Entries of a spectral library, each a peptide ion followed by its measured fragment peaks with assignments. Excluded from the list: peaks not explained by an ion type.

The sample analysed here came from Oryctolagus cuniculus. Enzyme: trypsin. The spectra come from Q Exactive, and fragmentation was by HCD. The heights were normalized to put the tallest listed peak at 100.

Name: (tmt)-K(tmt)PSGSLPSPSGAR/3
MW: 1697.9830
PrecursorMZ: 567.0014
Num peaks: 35
112.087 16 R-NH3 immonium
157.097 19 internal PS-CO
158.092 26 y1-NH3+
175.119 64 y1+
185.092 20 internal PS
224.103 10 internal PSG-H2O
230.170 100 whole tag
242.113 9 internal PSG
244.134 8 y5++
286.152 6 y3-NH3+
294.218 10 b1++
313.150 8 internal PSGA
329.145 8 internal PSGS
336.178 8 y7++
414.770 18 b4++
449.280 9 b5-H2O++
458.287 58 b5++
470.235 13 y5-NH3+
487.263 31 y5+
505.822 6 b6-H2O++
514.829 33 b6++
559.432 9 a1+
560.997 7 p-H2O+++
574.292 20 y6+
587.427 19 b1+
597.865 8 b8-H2O++
606.872 20 b8++
653.335 6 y7-H2O+
654.318 8 y7-NH3+
671.347 60 y7+
915.570 11 b5+
1015.510 6 y11+
1028.645 9 b6+
1029.649 9 b6+ isotope
1112.571 52 y12+
Confidence: secure, 99%

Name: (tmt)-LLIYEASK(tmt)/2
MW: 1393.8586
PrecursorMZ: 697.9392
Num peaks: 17
136.075 7 Y immonium
230.170 100 whole tag
315.259 28 a1+
343.254 50 b1+
376.274 15 y1+
428.343 9 a2+
456.338 52 b2+
463.306 13 y2+
534.343 16 y3+
541.425 5 a3+
569.421 18 b3+
663.385 10 y4+
732.483 10 b4+
826.451 30 y5+
861.524 9 b5+
939.531 8 y6+
1052.606 9 y7+
Confidence: secure, 99%